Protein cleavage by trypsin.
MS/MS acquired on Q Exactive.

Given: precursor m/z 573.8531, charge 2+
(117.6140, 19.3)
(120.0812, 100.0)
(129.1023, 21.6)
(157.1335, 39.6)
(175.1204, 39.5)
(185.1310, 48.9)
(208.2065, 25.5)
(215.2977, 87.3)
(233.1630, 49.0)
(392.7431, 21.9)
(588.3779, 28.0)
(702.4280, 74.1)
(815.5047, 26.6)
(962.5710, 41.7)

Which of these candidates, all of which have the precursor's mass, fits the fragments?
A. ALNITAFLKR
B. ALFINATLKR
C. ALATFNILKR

Selected: B, ALFINATLKR.

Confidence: almost certain
Ions assigned: imm. F 120.0812, a2 157.1335, y1 175.1204, b2 185.1310, y5 588.3779, y6 702.4280, y7 815.5047, y8 962.5710